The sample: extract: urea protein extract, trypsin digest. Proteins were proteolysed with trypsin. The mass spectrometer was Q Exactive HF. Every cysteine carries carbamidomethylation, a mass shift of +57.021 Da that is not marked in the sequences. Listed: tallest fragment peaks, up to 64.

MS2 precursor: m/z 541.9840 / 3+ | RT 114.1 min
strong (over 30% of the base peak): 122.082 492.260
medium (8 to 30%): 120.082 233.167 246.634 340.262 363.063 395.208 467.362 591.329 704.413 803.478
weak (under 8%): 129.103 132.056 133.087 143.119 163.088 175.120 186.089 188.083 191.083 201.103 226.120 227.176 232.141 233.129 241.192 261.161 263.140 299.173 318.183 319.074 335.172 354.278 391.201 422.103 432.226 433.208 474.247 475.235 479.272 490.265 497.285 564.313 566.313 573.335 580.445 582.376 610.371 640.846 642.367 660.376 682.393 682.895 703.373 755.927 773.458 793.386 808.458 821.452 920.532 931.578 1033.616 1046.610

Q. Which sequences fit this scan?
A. IFGLFDKVLVPYGR (very high)

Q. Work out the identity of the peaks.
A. 175.120 (y(1)+) | 232.141 (y(2)+) | 395.208 (y(3)+) | 492.260 (y(4)+) | 246.634 (y(4)++) | 591.329 (y(5)+) | 704.413 (y(6)+) | 803.478 (y(7)+) | 931.578 (y(8)+) | 1046.610 (y(9)+) | 682.393 (y(12)++) | 755.927 (y(13)++) | 261.161 (b(2)+) | 318.183 (b(3)+) | 920.532 (b(8)+) | 1033.616 (b(9)+) | 474.247 (y(4)-H2O+) | 475.235 (y(4)-NH3+) | 233.167 (a(2)+) | 391.201 (int(FDK)) | 433.208 (int(GLFD)) | 490.265 (int(FDKV)) | 120.082 (imm F) | 682.895 (y(12)++ M+1)

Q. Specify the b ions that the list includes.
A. b2, b3, b8 and b9.

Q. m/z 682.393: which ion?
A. mz=682.393; ion=y(12)++; description=the last 12 residues (GLFDKVLVPYGR), charge 2+

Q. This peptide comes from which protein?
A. Putative ml domain protein (A0A4D5S511, Ixodes scapularis), residues 94 to 107 (shared; other genes: 1).